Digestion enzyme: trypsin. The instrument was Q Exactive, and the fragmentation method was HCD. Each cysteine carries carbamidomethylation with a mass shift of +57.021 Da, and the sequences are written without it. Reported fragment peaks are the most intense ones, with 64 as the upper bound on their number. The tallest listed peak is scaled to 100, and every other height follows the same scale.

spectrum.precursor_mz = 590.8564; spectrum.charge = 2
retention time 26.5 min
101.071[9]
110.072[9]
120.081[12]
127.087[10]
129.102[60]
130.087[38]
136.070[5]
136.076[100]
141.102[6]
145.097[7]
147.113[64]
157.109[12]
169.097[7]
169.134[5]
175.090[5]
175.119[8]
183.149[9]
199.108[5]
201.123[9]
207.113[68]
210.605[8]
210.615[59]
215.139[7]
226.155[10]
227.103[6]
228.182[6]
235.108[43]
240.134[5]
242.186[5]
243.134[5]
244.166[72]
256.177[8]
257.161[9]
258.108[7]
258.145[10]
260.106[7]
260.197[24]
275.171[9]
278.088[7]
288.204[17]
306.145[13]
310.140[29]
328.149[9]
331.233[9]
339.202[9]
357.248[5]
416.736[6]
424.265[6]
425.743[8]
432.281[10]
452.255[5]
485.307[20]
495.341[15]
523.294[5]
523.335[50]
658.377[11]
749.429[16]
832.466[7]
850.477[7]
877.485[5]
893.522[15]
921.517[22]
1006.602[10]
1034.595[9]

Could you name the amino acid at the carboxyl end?
The residue is lysine (K).

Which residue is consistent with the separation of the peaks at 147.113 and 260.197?
A gap of 113.084 fits leucine or isoleucine (L/I), residue mass 113.084.

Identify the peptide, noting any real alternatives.
RVPAVPETALK, probability 99%

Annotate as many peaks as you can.
147.113 is y1, 260.197 is y2, 331.233 is y3, 432.281 is y4, 658.377 is y6, 256.177 is b2, 424.265 is b4, 523.335 is b5, 749.429 is b7, 850.477 is b8, 425.743 is b8²⁺, 921.517 is b9, 1034.595 is b10, 129.102 is y1-H2O, 130.087 is y1-NH3, 242.186 is y2-H2O, 832.466 is b8-H2O, 416.736 is b8-H2O²⁺, 452.255 is b9-H2O²⁺, 228.182 is a2, 495.341 is a5, 893.522 is a9, 1006.602 is a10, 310.140 is internal PET-H2O, 328.149 is internal PET

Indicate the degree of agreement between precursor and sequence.
The calculated value is m/z 590.8561, and the resulting error is +0.6 ppm.

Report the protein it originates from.
Large ribosomal subunit protein uL30 (A0A1I8IDL0), residues 104 to 114; number of other genes with the same peptide: 7.

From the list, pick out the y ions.
y1, y2, y3, y4 and y6.